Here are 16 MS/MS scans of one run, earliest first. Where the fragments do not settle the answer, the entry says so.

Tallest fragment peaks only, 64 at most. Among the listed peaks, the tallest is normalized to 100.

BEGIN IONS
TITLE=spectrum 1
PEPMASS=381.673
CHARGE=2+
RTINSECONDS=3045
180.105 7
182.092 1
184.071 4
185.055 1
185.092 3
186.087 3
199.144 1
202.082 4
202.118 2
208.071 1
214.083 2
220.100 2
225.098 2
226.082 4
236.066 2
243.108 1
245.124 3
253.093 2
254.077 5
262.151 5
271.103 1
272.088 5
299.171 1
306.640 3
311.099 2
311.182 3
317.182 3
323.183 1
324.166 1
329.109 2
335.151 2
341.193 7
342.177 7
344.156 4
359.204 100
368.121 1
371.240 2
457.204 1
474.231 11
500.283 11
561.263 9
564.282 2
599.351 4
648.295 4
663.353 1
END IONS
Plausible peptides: {"GGSSDPSR": "99%"}
Calculated monoisotopic mass: 761.3304 Da
Protein match: Large ribosomal subunit protein uL3 (rplC, Q8KAH2)
Explained peaks: y2+ (262.151) | y3+ (359.204) | y4+ (474.231) | y5+ (561.263) | y6+ (648.295) | b3+ (202.082) | y2-NH3+ (245.124) | y3-H2O+ (341.193) | y3-NH3+ (342.177) | y4-NH3+ (457.204) | y7-H2O++ (344.156) | b3-H2O+ (184.071) | b4-H2O+ (271.103) | int PS (185.092)

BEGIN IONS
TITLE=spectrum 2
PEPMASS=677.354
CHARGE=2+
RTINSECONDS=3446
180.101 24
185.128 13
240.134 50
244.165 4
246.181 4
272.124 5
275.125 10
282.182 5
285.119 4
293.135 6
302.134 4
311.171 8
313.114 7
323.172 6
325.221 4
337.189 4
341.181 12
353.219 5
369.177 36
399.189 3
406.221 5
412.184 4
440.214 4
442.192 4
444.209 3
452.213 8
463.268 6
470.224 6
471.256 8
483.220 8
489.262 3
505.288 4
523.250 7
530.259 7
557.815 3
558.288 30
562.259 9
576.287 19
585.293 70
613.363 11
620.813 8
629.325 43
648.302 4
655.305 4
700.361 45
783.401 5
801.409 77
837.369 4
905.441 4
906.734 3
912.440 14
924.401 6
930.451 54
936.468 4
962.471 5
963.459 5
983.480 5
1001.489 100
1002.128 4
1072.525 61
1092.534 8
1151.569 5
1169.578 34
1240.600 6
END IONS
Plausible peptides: {"IAPAAETAASN(-17.03)GAVK": "70%"}
Explained peaks: y2+ (246.181) | y5+ (471.256) | y6+ (558.288) | y7+ (629.325) | y8+ (700.361) | y9+ (801.409) | y10+ (930.451) | y11+ (1001.489) | y12+ (1072.525) | y13+ (1169.578) | y13++ (585.293) | y14++ (620.813) | b2+ (185.128) | b3+ (282.182) | b4+ (353.219) | y9-H2O+ (783.401) | y10-H2O+ (912.440) | y11-H2O+ (983.480) | y13-H2O+ (1151.569) | y13-H2O++ (576.287) | a4+ (325.221) | int APA (240.134) | int AAE (272.124) | int AET (302.134) | int APAA (311.171) | int ASN(-17.03)G (313.114) | int PAAE (369.177) | int PAAET (470.224)

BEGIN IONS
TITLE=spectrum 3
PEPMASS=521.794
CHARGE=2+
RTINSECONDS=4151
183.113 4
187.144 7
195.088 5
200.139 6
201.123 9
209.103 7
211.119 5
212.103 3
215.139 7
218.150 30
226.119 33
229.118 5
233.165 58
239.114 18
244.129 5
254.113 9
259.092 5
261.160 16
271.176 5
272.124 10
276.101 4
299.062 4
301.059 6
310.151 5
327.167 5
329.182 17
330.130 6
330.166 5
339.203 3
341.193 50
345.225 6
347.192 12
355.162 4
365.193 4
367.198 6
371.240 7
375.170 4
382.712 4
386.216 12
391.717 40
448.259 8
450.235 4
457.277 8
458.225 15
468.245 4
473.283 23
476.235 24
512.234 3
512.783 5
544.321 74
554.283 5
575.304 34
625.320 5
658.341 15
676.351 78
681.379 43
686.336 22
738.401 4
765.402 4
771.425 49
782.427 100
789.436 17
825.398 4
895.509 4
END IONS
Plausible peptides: {"FITHAQAVR": "99%"}
Calculated monoisotopic mass: 1041.5720 Da
Protein match: Penicillin-binding protein 1 (ponA, Q8KFZ4)
Explained peaks: y3+ (345.225) | y4+ (473.283) | y5+ (544.321) | y6+ (681.379) | y6++ (341.193) | y7+ (782.427) | y7++ (391.717) | y8+ (895.509) | y8++ (448.259) | b2+ (261.160) | y7-NH3+ (765.402) | y7-H2O++ (382.712) | a2+ (233.165) | parent-H2O++ (512.783) | int IT-CO (187.144) | int HA (209.103) | int TH-CO (211.119) | int IT (215.139) | int TH (239.114) | int THA (310.151)

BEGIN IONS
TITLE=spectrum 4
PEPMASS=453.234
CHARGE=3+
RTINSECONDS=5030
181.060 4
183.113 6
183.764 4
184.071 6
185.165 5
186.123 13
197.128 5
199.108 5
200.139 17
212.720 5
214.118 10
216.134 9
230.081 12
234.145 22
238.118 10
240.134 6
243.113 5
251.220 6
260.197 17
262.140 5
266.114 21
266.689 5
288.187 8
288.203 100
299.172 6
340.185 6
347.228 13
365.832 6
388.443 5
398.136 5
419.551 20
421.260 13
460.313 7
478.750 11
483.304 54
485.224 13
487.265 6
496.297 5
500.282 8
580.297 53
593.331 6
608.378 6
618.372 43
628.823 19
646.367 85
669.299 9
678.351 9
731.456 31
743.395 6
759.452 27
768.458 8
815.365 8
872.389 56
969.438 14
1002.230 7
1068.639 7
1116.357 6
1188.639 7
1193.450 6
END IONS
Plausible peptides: {"TPGEW(+31.99)VRPDLR": "85%"}
Calculated monoisotopic mass: 1356.6786 Da
Protein match: ABC-type export system, outer membrane channel protein (CT0554, Q8KEX8)
Explained peaks: y2+ (288.203) | y4+ (500.282) | y7++ (487.265) | y9++ (580.297) | y10++ (628.823) | y10+++ (419.551) | b2+ (199.108) | y7-NH3++ (478.750) | b3-H2O+ (238.118)

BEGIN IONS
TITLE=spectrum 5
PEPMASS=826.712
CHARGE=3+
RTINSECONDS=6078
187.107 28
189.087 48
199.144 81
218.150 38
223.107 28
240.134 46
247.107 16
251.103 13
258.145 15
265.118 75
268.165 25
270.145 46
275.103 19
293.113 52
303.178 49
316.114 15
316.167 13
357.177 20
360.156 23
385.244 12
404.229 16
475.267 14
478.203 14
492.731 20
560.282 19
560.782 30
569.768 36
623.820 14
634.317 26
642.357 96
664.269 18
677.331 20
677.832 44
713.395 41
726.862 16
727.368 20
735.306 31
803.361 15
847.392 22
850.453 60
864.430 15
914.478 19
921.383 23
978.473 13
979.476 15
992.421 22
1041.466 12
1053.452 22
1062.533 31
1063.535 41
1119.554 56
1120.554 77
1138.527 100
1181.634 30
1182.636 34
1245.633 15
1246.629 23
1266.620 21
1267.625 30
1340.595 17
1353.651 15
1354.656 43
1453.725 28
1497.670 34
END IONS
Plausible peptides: {"STVSYGEEKPFDPGHNEEAWAK": "90%"}
Calculated monoisotopic mass: 2477.1135 Da
Protein match: Peptidoglycan-associated lipoprotein (pal, Q8KEP8)
Explained peaks: y2+ (218.150) | y3+ (404.229) | y4+ (475.267) | y7+ (847.392) | y8++ (492.731) | y9+ (1041.466) | y10+ (1138.527) | y10++ (569.768) | y13+ (1497.670) | b2+ (189.087) | b12+ (1340.595) | b3-H2O+ (270.145) | b4-H2O+ (357.177) | int GEE (316.114) | int PFD (360.156) | int PGHNEE (664.269)

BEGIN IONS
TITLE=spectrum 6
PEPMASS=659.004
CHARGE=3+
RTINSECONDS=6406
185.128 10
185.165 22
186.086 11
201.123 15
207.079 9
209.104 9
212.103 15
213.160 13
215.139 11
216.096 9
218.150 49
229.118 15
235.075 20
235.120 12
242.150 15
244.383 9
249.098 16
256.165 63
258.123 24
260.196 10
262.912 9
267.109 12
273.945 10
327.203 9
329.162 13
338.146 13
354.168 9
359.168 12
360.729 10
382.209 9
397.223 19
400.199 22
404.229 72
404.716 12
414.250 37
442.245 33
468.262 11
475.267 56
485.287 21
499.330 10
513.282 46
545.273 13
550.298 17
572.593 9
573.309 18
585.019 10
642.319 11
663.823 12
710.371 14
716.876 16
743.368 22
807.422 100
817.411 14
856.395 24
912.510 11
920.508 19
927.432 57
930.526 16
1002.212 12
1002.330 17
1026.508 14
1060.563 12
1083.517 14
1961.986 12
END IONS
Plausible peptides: {"VIEHAVWGM(+31.99)LPHNNLGR": "60%", "VIEHAVW(+31.99)GMLPHNNLGR": "30%"}
Protein match: Large ribosomal subunit protein uL13 (rplM, Q8KBK4)
Explained peaks for the leading candidate: y5+ (573.309) | y6+ (710.371) | y7+ (807.422) | y8+ (920.508) | y11++ (663.823) | y14++ (817.411) | y14+++ (545.273) | b2+ (213.160) | b5+ (550.298) | y4-NH3+ (442.245) | a2+ (185.165) | int EHA (338.146)

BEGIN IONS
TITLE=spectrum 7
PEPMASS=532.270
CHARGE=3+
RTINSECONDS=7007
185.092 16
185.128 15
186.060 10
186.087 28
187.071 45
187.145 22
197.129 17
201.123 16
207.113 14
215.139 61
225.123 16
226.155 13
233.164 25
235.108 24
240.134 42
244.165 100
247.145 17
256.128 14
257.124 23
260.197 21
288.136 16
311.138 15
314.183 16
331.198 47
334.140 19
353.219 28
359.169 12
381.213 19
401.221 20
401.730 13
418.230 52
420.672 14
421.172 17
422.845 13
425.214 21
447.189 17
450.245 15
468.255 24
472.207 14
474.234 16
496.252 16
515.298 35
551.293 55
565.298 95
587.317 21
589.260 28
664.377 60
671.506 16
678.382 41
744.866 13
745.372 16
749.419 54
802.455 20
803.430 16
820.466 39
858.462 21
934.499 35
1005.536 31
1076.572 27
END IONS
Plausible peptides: {"ADFSPAAGQALFSSPK isolated at M+1": "99%"}
Calculated monoisotopic mass: 1592.7835 Da
Protein match: Peptidyl-prolyl cis-trans isomerase, PpiC-type (CT0203, Q8KFW7)
Explained peaks: y2+ (244.165) | y3+ (331.198) | y4+ (418.230) | y5+ (565.298) | y6+ (678.382) | y7+ (749.419) | y9+ (934.499) | y10+ (1005.536) | y11+ (1076.572) | y12++ (587.317) | b2+ (187.071) | b3+ (334.140) | b4+ (421.172) | b6+ (589.260) | y2-H2O+ (226.155) | int PAA (240.134) | int SPA (256.128) | int AGQ (257.124) | int PAAGQ (425.214) | int DFSP (447.189) | int PAAGQA (496.252)

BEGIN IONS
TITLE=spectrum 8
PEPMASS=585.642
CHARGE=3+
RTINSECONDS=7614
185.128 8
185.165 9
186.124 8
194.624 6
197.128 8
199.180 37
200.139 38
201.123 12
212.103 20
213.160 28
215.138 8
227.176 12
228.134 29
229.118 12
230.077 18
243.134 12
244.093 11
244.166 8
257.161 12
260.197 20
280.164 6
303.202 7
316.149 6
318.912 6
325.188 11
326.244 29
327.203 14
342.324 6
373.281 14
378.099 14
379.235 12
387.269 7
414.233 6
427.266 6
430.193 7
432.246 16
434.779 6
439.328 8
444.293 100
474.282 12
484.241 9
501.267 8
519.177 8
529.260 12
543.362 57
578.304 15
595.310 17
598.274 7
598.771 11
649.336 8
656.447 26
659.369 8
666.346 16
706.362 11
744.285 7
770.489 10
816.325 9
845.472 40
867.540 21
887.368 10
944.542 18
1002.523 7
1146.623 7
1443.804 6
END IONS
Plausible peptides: {"SLDNVENDPNLVGLVR isolated at M+1": "99%"}
Calculated monoisotopic mass: 1752.9006 Da
Protein match: Citramalate synthase (leuA-1, Q8KES0)
Explained peaks: y3+ (387.269) | y4+ (444.293) | y5+ (543.362) | y6+ (656.447) | y7+ (770.489) | y8+ (867.540) | b2+ (201.123) | b3+ (316.149) | b4+ (430.193) | b5+ (529.260) | b8+ (887.368) | y2-NH3+ (257.161) | y4-NH3+ (427.266) | a5+ (501.267) | int PNL (325.188) | int NLV (327.203)

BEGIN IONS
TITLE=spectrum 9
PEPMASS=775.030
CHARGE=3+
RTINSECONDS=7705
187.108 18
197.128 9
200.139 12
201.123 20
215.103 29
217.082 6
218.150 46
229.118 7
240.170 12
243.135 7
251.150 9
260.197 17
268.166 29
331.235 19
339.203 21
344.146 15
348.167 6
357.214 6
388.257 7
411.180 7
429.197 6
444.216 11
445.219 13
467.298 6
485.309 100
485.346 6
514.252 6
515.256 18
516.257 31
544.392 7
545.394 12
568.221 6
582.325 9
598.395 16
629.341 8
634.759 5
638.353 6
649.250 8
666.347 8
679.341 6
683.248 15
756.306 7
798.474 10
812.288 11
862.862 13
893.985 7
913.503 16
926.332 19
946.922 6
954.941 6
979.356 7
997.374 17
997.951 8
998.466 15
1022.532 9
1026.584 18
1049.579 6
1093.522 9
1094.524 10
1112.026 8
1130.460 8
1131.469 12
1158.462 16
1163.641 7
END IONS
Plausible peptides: {"VDISEDENAYHLDAELPGIAK + an aluminium ion in place of three protons (+23.958 Da) (site open)": "90%"}
Protein match: Heat shock protein, HSP20 family (CT0644, Q8KEP2)
Explained peaks: y2+ (218.150) | y3+ (331.235) | y4+ (388.257) | y5+ (485.309) | y6+ (598.395) | y8+ (798.474) | y9+ (913.503) | y10+ (1026.584) | y11+ (1163.641) | y11++ (582.325) | y17++ (954.941) | b2+ (215.103) | b5+ (568.221) | b6+ (683.248) | b7+ (812.288) | b8+ (926.332) | b9+ (997.374) | b11++ (649.250) | y2-H2O+ (200.139) | y2-NH3+ (201.123) | b9-H2O+ (979.356) | a2+ (187.108) | int DI (229.118) | int EL (243.135) | int HL (251.150) | int LPG (268.166) | int PGIA (339.203) | int LDAE (429.197)

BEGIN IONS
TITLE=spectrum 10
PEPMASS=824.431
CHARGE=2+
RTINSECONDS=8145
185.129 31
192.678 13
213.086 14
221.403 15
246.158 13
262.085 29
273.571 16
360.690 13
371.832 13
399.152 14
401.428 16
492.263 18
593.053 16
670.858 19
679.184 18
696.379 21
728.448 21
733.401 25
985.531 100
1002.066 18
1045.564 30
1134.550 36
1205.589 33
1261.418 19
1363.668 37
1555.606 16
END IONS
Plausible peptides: {"IADLLTDGDIM(+15.99)RAAR isolated at M+1": "35%"}
Explained peaks: y2+ (246.158) | y6+ (733.401) | b2+ (185.129)

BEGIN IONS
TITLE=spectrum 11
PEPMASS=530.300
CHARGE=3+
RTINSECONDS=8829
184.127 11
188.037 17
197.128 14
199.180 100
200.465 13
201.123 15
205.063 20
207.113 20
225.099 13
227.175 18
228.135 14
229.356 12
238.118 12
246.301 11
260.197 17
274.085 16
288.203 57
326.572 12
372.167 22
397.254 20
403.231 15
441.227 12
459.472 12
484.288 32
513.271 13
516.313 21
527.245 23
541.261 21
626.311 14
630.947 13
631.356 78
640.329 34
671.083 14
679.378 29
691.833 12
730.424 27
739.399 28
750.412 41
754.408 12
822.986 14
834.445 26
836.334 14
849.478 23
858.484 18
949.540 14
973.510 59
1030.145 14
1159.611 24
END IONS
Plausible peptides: {"IPDSQVVVAYIDLR isolated at M+1": "90%"}
Calculated monoisotopic mass: 1586.8668 Da
Protein match: Heterodisulfide reductase, subunit A (hdrA-1, Q8KE26)
Explained peaks: y2+ (288.203) | y3+ (403.231) | y4+ (516.313) | y5+ (679.378) | y6+ (750.412) | y7+ (849.478) | b5+ (541.261) | b6+ (640.329) | b7+ (739.399) | int PDSQV (527.245) | int PDSQVV (626.311)

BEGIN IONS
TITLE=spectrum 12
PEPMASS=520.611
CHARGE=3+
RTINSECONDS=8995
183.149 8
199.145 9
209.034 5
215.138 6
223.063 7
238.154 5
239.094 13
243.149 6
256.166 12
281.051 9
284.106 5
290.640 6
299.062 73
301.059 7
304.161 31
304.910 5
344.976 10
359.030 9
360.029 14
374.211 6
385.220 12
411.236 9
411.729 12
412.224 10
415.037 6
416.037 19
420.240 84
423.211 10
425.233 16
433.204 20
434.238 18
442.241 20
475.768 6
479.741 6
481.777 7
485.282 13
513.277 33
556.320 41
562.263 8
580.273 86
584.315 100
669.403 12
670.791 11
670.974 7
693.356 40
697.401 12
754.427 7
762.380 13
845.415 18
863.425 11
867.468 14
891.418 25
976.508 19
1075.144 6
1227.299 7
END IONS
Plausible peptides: {"RLDGAALTS(-18.01)LFEER": "80%", "RLDGAALT(-18.01)SLFEER": "10%"}
Protein match: Ferrous iron transport protein B (feoB-1, Q8KBP3)
Explained peaks for the leading candidate: y2+ (304.161) | y3+ (433.204) | y4+ (580.273) | y4++ (290.640) | y5+ (693.356) | y6+ (762.380) | y7+ (863.425) | y8+ (976.508) | b3+ (385.220) | b4+ (442.241) | b5+ (513.277) | b6+ (584.315) | b7+ (697.401) | b9+ (867.468) | b9++ (434.238) | y4-H2O+ (562.263) | y7-H2O+ (845.415) | y7-H2O++ (423.211) | b9-H2O++ (425.233) | b10-H2O++ (481.777) | a5+ (485.282) | a6+ (556.320) | a7+ (669.403) | int LT (215.138) | int AAL (256.166)

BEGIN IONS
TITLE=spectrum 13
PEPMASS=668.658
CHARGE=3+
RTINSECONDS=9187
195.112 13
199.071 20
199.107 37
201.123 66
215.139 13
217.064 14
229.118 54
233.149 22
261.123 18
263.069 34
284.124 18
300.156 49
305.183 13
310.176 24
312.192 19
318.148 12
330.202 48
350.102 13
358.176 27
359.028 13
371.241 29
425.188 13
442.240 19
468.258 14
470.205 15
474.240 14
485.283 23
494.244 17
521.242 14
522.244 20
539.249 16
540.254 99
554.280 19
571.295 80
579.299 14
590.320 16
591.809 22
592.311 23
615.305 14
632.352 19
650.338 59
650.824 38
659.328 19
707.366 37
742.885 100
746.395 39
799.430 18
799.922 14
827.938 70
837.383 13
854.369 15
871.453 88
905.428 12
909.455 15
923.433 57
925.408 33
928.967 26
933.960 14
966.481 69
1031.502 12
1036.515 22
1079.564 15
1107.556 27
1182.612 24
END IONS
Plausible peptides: not identified

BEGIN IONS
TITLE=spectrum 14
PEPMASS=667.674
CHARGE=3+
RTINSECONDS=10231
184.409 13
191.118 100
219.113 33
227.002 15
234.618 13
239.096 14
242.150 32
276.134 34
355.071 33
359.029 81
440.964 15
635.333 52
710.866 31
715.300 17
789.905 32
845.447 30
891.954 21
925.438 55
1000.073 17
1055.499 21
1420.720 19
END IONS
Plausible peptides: {"AFGFGLLQIEPLKDN(+0.98)SNH": "45%", "AFGFGLLQIEPLKDNSN(+0.98)H": "40%"}
Protein match: CRISPR-associated protein, CT1974 family (CT1974, Q8KB24)
Explained peaks for the leading candidate: y6+ (715.300) | y8+ (925.438) | y14++ (789.905) | y16++ (891.954) | b2+ (219.113) | b3+ (276.134) | a2+ (191.118) | int LQ (242.150)

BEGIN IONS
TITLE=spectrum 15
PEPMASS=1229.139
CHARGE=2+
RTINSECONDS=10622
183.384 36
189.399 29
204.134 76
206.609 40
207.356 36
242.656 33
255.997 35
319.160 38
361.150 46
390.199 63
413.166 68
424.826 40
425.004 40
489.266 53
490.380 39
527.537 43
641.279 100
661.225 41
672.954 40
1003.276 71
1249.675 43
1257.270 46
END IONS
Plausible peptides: {"LGIPGEELDGVQSGIGFLANVADGK isolated at M+1": "60%"}
Explained peaks: y2+ (204.134) | y3+ (319.160) | y4+ (390.199) | y5+ (489.266) | int PGEE (413.166) | int PGEELD (641.279)

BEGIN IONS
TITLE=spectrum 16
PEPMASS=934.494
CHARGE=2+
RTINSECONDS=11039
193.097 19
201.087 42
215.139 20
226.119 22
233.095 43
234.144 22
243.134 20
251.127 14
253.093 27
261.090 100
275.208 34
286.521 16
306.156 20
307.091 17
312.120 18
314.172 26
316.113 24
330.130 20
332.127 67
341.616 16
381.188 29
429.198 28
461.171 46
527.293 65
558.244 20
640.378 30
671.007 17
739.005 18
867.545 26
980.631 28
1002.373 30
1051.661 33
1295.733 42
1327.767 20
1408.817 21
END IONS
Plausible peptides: {"MEAELDEALILIHDKK": "90%"}
Calculated monoisotopic mass: 1866.9761 Da
Protein match: Chaperonin GroEL (groEL, Q8KF02)
Explained peaks: y2+ (275.208) | y4+ (527.293) | y5+ (640.378) | b2+ (261.090) | b3+ (332.127) | b4+ (461.171) | a2+ (233.095) | int EAE-H2O (312.120) | int AEL (314.172) | int DEA (316.113) | int EAE (330.130) | int HDK (381.188) | int AELD (429.198)

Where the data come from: Organism(s): Chlorobaculum tepidum TLS. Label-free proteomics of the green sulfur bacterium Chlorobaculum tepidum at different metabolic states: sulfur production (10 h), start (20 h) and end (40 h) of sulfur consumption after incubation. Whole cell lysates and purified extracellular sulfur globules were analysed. Sample conditions: material: whole cell lysate; time: 40 hours post incubation. The protease used was trypsin. Spectra were acquired by HCD fragmentation.